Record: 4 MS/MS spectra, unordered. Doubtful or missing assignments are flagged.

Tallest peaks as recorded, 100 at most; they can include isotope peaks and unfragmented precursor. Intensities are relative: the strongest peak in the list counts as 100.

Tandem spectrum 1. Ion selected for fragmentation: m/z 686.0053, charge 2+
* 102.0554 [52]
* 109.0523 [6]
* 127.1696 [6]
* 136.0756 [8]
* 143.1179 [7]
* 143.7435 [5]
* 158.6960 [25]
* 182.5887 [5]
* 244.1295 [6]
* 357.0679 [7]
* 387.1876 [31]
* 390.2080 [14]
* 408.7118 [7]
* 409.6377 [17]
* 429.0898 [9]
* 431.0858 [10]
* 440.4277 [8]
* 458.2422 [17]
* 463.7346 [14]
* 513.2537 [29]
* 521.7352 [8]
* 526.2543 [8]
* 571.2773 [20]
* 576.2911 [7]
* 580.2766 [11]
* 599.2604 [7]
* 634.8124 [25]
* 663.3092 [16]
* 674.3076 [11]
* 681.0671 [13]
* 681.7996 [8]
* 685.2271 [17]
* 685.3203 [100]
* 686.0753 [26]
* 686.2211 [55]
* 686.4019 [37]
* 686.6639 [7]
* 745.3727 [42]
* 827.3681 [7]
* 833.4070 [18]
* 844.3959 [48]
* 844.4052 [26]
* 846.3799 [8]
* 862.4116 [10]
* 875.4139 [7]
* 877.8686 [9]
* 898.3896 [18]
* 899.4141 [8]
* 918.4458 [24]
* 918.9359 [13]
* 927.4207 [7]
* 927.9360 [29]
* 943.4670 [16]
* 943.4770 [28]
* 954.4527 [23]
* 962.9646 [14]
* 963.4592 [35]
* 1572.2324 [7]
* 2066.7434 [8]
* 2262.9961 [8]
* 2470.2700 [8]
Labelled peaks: no ion series assigned
Likeliest peptide: unknown

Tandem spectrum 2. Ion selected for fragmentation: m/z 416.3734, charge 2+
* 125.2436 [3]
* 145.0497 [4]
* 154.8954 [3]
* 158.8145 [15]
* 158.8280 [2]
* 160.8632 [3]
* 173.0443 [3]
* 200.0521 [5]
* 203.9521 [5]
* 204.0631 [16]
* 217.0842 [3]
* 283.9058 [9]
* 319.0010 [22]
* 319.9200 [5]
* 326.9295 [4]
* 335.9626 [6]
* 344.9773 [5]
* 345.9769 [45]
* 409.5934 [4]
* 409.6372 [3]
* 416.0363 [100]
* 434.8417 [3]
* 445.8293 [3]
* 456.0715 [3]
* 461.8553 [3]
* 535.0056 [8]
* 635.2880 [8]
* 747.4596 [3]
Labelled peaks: no ion series assigned
Likeliest peptide: no reliable match

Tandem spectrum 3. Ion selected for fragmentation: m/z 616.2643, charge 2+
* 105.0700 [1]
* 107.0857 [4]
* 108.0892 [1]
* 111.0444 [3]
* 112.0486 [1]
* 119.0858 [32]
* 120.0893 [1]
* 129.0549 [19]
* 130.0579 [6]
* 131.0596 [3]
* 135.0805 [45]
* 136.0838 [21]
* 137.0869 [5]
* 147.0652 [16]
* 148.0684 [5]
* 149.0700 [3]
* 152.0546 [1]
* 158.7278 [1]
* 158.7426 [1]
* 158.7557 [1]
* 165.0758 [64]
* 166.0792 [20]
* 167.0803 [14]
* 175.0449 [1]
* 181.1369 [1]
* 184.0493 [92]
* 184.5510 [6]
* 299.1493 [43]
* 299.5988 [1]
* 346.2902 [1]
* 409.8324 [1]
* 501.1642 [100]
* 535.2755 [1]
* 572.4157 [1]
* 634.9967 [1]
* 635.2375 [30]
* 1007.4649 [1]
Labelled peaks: no ion series assigned
Likeliest peptide: not identified

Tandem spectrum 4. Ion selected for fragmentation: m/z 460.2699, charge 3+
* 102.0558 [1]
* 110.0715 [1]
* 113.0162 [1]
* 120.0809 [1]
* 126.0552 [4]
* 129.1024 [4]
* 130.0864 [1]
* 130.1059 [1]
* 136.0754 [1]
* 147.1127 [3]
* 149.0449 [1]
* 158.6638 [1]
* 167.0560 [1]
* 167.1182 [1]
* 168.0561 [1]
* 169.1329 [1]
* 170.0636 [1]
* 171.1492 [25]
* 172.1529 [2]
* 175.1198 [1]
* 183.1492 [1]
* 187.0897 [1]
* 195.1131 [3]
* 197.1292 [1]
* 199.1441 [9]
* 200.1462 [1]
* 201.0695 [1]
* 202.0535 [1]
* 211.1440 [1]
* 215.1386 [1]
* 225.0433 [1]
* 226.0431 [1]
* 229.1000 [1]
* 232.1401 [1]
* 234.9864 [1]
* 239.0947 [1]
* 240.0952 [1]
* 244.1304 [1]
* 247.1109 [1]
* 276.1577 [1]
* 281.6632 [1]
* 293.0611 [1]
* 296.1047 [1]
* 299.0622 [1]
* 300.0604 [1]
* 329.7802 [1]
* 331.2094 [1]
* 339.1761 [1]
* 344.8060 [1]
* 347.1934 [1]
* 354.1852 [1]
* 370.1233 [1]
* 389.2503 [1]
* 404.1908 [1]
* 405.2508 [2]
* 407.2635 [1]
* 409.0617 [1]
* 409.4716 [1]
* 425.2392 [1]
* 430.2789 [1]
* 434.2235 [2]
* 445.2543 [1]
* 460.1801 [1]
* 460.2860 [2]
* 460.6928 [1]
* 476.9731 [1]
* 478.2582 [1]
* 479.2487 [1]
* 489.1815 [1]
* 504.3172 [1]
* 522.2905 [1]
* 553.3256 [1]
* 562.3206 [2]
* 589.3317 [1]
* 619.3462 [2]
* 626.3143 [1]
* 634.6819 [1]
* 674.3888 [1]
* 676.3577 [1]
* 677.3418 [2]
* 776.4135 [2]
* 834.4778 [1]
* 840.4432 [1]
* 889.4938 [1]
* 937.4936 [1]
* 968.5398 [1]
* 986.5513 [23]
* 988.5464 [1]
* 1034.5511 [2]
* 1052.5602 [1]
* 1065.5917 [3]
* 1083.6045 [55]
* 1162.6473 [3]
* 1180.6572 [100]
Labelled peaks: y1 at 147.1127, y2 at 276.1577, y3 at 347.1934, y4 at 434.2235, y5 at 562.3206, y5^2+ at 281.6632, y6 at 677.3418, y6^2+ at 339.1761, y7 at 776.4135, y8 at 889.4938, y8^2+ at 445.2543, y9 at 986.5513, y10 at 1083.6045, y11 at 1180.6572, b2 at 199.1441, y1-H2O at 129.1024, y1-NH3 at 130.0864, y9-H2O at 968.5398, y10-H2O at 1065.5917, y11-H2O at 1162.6473, a2 at 171.1492, PP-CO internal at 167.1182, VP-CO internal at 169.1329, PL-CO internal at 183.1492, PP internal at 195.1131, VP internal at 197.1292, PL internal at 211.1440, DK internal at 244.1304, PPPL internal at 405.2508, PPLV internal at 407.2635, PLVD internal at 425.2392, PPPLV internal at 504.3172, PPLVD internal at 522.2905, PPPLVD internal at 619.3462, immonium E at 102.0558, y1-H2O 13C at 130.1059, a2 13C at 172.1529, b2 13C at 200.1462
Likeliest peptide: VVPPPLVDKSAEK
Reliability: near certain
Lower-ranked matches: none close
Elemental formula: C63H107N15O19
Theoretical neutral mass: 1377.7868 Da
Backbone bonds with an ion: 11 of 12

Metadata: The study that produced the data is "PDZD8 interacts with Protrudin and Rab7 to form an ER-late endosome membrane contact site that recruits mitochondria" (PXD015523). Sampled organism(s): Homo sapiens. The study identifies interaction partners of the ER protein PDZD8 and of Protrudin (ZFYVE27) to characterise an ER–late endosome membrane contact site. Endogenous proteins were immunoprecipitated from crosslinked HCT116 cells with anti-PDZD8 or anti-Protrudin antibodies, or without antibody as control, in three biological replicates each, and analysed by label-free mass spectrometry. Protease for the digest: trypsin. Instrument = Q Exactive Plus. Processing: isotope clusters collapsed and converted to charge 1; other peaks left as measured.